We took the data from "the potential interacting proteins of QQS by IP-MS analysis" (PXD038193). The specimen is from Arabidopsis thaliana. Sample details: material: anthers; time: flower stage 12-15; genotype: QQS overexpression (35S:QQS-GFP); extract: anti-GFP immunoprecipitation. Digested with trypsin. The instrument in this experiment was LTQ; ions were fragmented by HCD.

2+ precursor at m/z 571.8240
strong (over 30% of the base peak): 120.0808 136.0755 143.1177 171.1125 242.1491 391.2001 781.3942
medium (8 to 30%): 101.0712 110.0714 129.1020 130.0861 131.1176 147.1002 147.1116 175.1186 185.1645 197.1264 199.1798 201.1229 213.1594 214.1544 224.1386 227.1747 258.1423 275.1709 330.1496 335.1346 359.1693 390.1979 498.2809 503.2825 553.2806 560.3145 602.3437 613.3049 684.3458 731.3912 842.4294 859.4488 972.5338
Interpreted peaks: {"y1 +K": 147.1116, "y2 +Q": 275.1709, "y3 +D": 390.1979, "y4 +L": 503.2825, "y5 +V": 602.3437, "y6 +E": 731.3912, "y7 +Q": 859.4488, "y8 +L": 972.5338, "b2 +AV": 171.1125, "y1-H2O": 129.1020, "y1-NH3": 130.0861, "y2-NH3": 258.1423, "y7-NH3": 842.4294, "a2": 143.1177, "imm. Q": 101.0712}
Interpretation: AVLQEVLDQK
Estimated confidence: near certain, 99%
Modified residues: none
Monoisotopic mass: 1141.6343 Da
Matched intensity: 33%
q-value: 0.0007
Residues whose order the peaks leave open: A1-V2